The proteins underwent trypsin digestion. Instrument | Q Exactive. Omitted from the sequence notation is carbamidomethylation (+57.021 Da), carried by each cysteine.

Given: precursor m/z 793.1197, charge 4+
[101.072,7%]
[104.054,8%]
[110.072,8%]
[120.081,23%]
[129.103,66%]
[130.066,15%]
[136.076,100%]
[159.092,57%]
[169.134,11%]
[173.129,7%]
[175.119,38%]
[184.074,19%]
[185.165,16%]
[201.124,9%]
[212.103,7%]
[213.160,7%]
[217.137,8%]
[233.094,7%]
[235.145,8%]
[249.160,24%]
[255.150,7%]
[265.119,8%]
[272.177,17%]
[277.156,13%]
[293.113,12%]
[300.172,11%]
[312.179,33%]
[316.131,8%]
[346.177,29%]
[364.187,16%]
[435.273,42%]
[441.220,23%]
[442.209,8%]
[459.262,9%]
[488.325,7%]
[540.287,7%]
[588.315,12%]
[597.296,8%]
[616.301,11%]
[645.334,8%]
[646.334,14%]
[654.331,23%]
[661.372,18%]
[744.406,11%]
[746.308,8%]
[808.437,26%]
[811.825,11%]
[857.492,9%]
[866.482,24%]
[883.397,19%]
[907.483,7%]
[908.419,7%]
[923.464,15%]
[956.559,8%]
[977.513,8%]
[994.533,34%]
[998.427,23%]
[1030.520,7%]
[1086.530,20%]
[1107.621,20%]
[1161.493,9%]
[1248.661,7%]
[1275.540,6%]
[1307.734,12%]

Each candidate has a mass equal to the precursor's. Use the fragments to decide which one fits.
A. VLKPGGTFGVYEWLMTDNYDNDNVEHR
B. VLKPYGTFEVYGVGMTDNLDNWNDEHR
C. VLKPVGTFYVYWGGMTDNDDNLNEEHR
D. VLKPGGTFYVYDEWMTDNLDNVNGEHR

A fits best. Count of matched b and y ions: 17 for A, 4 for B, 4 for C and 4 for D.

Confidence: 0.99
Marked peaks: 104.054 -> M immonium, 110.072 -> H immonium, 120.081 -> F immonium, 136.076 -> Y immonium, 159.092 -> W immonium, 175.119 -> y1+, 185.165 -> a2+, 212.103 -> internal-PGG, 213.160 -> b2+, 233.094 -> internal-MT, 265.119 -> internal-YE-CO, 272.177 -> internal-WL-CO, 293.113 -> internal-YE, 300.172 -> internal-WL, 312.179 -> y2+, 316.131 -> internal-EW, 346.177 -> internal-LMT, 441.220 -> y3+, 442.209 -> y7++, 540.287 -> y4+, 654.331 -> y5+, 746.308 -> y12++, 811.825 -> y13++, 857.492 -> b9+, 883.397 -> y7+, 956.559 -> b10+, 998.427 -> y8+, 1086.530 -> b19++, 1161.493 -> y9+, 1248.661 -> b12+, 1275.540 -> y10+